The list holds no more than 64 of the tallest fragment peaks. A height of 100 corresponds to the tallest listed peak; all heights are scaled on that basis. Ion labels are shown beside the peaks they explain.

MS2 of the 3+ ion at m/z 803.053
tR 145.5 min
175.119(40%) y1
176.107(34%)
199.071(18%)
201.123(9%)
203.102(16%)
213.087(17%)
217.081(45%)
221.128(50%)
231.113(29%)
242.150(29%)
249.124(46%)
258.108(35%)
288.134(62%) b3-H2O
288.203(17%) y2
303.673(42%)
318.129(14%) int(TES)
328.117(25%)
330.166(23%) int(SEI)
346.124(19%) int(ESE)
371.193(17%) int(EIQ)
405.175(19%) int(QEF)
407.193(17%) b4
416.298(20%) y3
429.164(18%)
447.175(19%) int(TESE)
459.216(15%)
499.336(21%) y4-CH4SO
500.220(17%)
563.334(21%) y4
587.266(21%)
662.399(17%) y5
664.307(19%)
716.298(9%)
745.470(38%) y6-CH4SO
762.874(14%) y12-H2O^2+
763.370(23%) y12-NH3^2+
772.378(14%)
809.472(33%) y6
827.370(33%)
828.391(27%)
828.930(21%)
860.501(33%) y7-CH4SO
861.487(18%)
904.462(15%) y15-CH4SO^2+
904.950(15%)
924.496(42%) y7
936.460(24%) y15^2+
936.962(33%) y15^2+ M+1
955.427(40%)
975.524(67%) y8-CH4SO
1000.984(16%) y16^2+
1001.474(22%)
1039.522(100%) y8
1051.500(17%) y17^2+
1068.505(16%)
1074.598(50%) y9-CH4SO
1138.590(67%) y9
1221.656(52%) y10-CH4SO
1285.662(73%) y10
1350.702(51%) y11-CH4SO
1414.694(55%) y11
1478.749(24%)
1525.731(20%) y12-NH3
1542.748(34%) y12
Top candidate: GTFTESEIQEFVDDFVM(ox)KLR
Confidence in the match: 99%
PTMs: oxidation on M17 | Formula: C107H163N25O36S | Bonds covered: 15 of 19 | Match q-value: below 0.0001 | From protein: Formate acetyltransferase (pfl, Q59934) | Precursor neutral mass: 2406.137 Da | Residues whose order the peaks leave open: G1-F3, S6-I8

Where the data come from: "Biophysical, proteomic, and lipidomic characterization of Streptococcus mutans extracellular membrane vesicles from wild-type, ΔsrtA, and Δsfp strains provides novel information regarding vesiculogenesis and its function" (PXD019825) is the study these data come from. Sample: Streptococcus mutans serotype C. Recorded for this sample: material: cytoplasmic membrane; medium: Terleckyj defined medium; genotype: wild type. Proteolytic enzyme: trypsin. Acquired on Q Exactive HF.